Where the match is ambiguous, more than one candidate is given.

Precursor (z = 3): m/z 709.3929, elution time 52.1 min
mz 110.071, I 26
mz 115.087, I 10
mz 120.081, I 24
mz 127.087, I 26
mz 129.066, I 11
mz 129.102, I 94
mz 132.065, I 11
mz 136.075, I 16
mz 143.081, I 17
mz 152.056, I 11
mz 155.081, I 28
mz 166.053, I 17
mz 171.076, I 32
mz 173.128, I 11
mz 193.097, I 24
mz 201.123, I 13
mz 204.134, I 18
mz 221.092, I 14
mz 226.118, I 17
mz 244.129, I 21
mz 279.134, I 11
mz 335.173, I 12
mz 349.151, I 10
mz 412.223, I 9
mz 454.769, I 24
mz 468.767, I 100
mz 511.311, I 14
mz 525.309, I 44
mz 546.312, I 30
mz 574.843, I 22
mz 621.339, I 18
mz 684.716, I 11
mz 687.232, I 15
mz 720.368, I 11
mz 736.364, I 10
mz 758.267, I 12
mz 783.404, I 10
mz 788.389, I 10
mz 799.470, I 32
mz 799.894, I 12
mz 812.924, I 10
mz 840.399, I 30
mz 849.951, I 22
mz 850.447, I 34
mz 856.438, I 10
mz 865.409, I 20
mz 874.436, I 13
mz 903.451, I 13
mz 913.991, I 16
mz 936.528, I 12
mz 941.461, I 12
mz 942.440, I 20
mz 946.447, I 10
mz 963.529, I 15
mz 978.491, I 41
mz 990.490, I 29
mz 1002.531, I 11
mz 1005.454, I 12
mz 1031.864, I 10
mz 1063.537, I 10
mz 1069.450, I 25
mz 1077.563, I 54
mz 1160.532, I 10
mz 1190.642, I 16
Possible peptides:
* LSVKAQTAHIVLEDGTKMKG, confident
Calculated monoisotopic mass: 2125.1565 Da | Share of listed intensity explained: 43% | Backbone bonds with an ion: 12 of 19 | Protein: Carbamoyl-phosphate synthase [ammonia], mitochondrial (CPS1, P31327) | Position in protein: 39-58 | Species: Homo sapiens | Precursor neutral mass: 2125.157 Da | Order not fixed by the main ion series: L1-S2, A5-A8, G15-K17, K19-G20
Fragment assignments:
mz 110.071, I 26, annotation imm(H)
mz 115.087, I 10, annotation unassigned
mz 120.081, I 24, annotation unassigned
mz 127.087, I 26, annotation unassigned
mz 129.066, I 11, annotation unassigned
mz 129.102, I 94, annotation unassigned
mz 132.065, I 11, annotation unassigned
mz 136.075, I 16, annotation unassigned
mz 143.081, I 17, annotation unassigned
mz 152.056, I 11, annotation unassigned
mz 155.081, I 28, annotation unassigned
mz 166.053, I 17, annotation unassigned
mz 171.076, I 32, annotation unassigned
mz 173.128, I 11, annotation a2
mz 193.097, I 24, annotation unassigned
mz 201.123, I 13, annotation b2
mz 204.134, I 18, annotation y2
mz 221.092, I 14, annotation unassigned
mz 226.118, I 17, annotation unassigned
mz 244.129, I 21, annotation unassigned
mz 279.134, I 11, annotation unassigned
mz 335.173, I 12, annotation y3
mz 349.151, I 10, annotation unassigned
mz 412.223, I 9, annotation unassigned
mz 454.769, I 24, annotation unassigned
mz 468.767, I 100, annotation b9(2+)
mz 511.311, I 14, annotation unassigned
mz 525.309, I 44, annotation b10(2+)
mz 546.312, I 30, annotation y5-18
mz 574.843, I 22, annotation b11(2+)
mz 621.339, I 18, annotation y6
mz 684.716, I 11, annotation unassigned
mz 687.232, I 15, annotation unassigned
mz 720.368, I 11, annotation unassigned
mz 736.364, I 10, annotation y7
mz 758.267, I 12, annotation unassigned
mz 783.404, I 10, annotation unassigned
mz 788.389, I 10, annotation unassigned
mz 799.470, I 32, annotation b8
mz 799.894, I 12, annotation unassigned
mz 812.924, I 10, annotation unassigned
mz 840.399, I 30, annotation unassigned
mz 849.951, I 22, annotation y16(2+)
mz 850.447, I 34, annotation y16(2+) M+1
mz 856.438, I 10, annotation unassigned
mz 865.409, I 20, annotation y8
mz 874.436, I 13, annotation unassigned
mz 903.451, I 13, annotation unassigned
mz 913.991, I 16, annotation y17(2+)
mz 936.528, I 12, annotation b9
mz 941.461, I 12, annotation unassigned
mz 942.440, I 20, annotation unassigned
mz 946.447, I 10, annotation unassigned
mz 963.529, I 15, annotation y18(2+)
mz 978.491, I 41, annotation y9
mz 990.490, I 29, annotation unassigned
mz 1002.531, I 11, annotation unassigned
mz 1005.454, I 12, annotation unassigned
mz 1031.864, I 10, annotation unassigned
mz 1063.537, I 10, annotation unassigned
mz 1069.450, I 25, annotation unassigned
mz 1077.563, I 54, annotation y10
mz 1160.532, I 10, annotation unassigned
mz 1190.642, I 16, annotation y11

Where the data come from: Sample from Homo sapiens. The sample: extract: HLA-I bound peptides (immunoprecipitation). A protease was not used on the sample before the peptides were measured. Fragment spectra were generated by HCD and measured on Orbitrap Fusion Lumos.